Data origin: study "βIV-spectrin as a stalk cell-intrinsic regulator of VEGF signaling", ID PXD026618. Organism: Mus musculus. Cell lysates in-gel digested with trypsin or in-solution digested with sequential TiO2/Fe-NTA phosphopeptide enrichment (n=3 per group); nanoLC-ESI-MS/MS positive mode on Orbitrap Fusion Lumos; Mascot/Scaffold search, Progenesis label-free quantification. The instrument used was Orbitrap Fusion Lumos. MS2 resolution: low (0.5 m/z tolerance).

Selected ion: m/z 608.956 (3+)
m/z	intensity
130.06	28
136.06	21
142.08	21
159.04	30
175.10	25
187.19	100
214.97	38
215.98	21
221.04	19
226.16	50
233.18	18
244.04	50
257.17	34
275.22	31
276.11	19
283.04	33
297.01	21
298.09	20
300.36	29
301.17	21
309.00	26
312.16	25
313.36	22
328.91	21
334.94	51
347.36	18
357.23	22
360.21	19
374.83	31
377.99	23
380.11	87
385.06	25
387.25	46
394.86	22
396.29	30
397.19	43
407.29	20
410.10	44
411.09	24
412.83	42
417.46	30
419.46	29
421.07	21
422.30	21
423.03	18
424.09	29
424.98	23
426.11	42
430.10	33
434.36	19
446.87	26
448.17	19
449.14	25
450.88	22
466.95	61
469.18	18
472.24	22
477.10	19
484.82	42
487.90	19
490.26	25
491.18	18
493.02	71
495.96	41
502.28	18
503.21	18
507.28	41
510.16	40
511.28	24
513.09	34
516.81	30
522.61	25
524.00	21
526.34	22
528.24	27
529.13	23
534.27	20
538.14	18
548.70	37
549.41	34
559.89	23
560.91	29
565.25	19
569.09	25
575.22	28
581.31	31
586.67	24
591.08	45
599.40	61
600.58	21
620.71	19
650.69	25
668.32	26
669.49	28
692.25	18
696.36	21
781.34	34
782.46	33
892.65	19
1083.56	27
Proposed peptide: TLNEWSSQIS(ph)PDLVR
Assignment confidence: 95%
Also possible: none
Calculated mass: 1823.8455 Da
Protein match: Glutamate--cysteine ligase regulatory subunit (Gclm, O09172)
Location: 50-64
Species: Mus musculus
Observed mass: 1823.846 Da
Residues whose order the peaks leave open: T1-L2, N3-W5, Q8-S10, L13-V14
Marked peaks: 159.04 imm W | 175.10 y1+ | 187.19 a2+ | 214.97 b2+ | 300.36 y5++ | 312.16 b3-NH3+ | 387.25 y3+ | 410.10 b7++ | 502.28 y4+ | 591.08 y10++ | 599.40 y5+ | 600.58 y5+ isotope | 668.32 y6-H3PO4+ | 1083.56 y10-H3PO4+